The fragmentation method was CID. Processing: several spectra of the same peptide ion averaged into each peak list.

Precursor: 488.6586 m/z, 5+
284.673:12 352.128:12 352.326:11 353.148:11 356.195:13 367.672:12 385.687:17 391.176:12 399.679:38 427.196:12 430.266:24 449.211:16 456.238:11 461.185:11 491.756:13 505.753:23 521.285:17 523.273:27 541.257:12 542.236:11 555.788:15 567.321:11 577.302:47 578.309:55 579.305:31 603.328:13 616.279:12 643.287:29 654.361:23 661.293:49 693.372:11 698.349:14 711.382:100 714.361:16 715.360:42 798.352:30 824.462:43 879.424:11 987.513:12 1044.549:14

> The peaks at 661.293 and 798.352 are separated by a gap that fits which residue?
The difference is 137.059, which corresponds to histidine (H), residue mass 137.059.

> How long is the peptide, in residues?
It has 24 residues.

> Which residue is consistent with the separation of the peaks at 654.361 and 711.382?
Between the peaks lies a gap of 57.021, matching glycine (G), for which the residue mass is 57.021.

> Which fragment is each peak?
m/z 430.266: y4
m/z 567.321: y5
m/z 654.361: y6
m/z 711.382: y7
m/z 356.195: y7++
m/z 824.462: y8
m/z 987.513: y9
m/z 1044.549: y10
m/z 715.360: y15++
m/z 461.185: b4
m/z 661.293: b6
m/z 798.352: b7
m/z 399.679: b7++
m/z 449.211: b8++
m/z 505.753: b9++
m/z 698.349: b14++
m/z 693.372: y7-H2O
m/z 578.309: y12-NH3++
m/z 542.236: b5-H2O
m/z 643.287: b6-H2O
m/z 879.424: b8-H2O
m/z 353.148: int. GSHA

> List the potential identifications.
1. HEHGVTHVLVTGGAGYIGSHAALR, confident